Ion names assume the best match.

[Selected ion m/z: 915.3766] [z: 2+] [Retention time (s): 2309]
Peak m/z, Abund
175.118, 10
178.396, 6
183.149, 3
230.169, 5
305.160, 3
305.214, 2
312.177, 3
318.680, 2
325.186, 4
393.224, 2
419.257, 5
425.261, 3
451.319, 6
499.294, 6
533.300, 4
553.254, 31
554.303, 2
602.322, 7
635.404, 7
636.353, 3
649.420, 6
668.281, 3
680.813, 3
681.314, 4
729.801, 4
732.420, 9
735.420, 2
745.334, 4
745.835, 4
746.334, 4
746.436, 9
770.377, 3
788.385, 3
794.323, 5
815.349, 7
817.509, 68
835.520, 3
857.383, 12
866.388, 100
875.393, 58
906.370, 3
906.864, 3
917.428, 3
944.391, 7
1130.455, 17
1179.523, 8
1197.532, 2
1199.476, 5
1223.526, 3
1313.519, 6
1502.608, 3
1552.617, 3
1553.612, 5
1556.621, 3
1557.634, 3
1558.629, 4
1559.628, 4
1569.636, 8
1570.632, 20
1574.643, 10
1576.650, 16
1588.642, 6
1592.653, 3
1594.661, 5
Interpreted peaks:
175.118,y1
393.224,y3
553.254,y4
668.281,y5
815.349,y6
944.391,y7
1130.455,y9
419.257,b1
533.300,b2
305.160,y2-NH3
1199.476,y10-H3PO4
1313.519,y11-H3PO4
602.322,b3-H3PO4
788.385,b5-H3PO4
917.428,b6-H3PO4
1179.523,b8-H3PO4
866.388,prec-H3PO4++
906.370,prec-H2O++
906.864,prec-NH3++
305.214,intact tag
Assignment: [+304.2071]-NNS[+79.9663]GEEFDC[+57.0215]AFR - 0.99
Elemental formula: C67[13C]7H110N19[15N]2O29PS
Calculated monoisotopic mass: 1828.7412 Da
Matched intensity: 40%
Bond coverage: 9 of 11
From protein: RNA cytosine C(5)-methyltransferase NSUN2 (NSUN2, Q08J23)
Location: 591-602
Measured neutral mass: 1828.739 Da
Order taken from the database: G4-E5, A10-F11

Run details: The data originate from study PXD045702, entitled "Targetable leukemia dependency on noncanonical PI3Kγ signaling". Sample origin: Homo sapiens. Protein digestion was performed with trypsin. Fragmentation by HCD; spectra measured on Orbitrap Fusion Lumos.